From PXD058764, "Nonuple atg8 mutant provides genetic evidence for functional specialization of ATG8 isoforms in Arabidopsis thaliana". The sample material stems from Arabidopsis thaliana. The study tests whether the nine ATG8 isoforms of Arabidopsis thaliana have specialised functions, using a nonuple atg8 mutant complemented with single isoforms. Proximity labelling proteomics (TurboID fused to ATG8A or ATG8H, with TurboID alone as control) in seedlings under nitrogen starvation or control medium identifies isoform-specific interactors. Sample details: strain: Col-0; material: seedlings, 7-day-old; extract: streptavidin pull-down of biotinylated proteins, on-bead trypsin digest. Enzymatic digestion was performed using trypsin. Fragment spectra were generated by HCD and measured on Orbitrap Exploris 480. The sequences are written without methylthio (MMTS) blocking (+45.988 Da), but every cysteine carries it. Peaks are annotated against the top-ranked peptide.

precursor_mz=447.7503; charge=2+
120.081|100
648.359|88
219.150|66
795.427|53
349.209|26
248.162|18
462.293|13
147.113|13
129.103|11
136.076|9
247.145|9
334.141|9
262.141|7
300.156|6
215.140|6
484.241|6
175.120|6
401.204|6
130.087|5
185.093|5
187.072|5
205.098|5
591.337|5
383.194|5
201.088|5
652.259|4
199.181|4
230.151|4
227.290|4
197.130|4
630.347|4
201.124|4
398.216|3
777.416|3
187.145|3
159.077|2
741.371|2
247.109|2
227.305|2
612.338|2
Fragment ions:
| m/z | ion |
|---|---|
| 147.113 | y_1 |
| 248.162 | y_2 |
| 349.209 | y_3 |
| 462.293 | y_4 |
| 591.337 | y_5 |
| 648.359 | y_6 |
| 795.427 | y_7 |
| 398.216 | y_7^2 |
| 247.145 | b_2 |
| 129.103 | y_1-18 |
| 130.087 | y_1-17 |
| 230.151 | y_2-18 |
| 630.347 | y_6-18 |
| 777.416 | y_7-18 |
| 219.150 | a_2 |
| 159.077 | int. GE-28 |
| 187.072 | int. GE |
| 187.145 | int. IT-28 |
| 197.130 | int. IT-18 |
| 205.098 | int. FG |
| 215.140 | int. IT |
| 300.156 | int. GEI |
| 334.141 | int. FGE |
| 401.204 | int. GEIT |
| 120.081 | imm. F |
Peptide call: VFGEITTK
Match probability: 99%
Formula: C41H67N9O13 | Monoisotopic mass: 893.4858 Da | Mass error: +0.2 ppm | Explained intensity: 87% | Cleavages seen: 7 of 7 | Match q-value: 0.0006 | Observed mass: 893.486 Da | Residues whose order the peaks leave open: none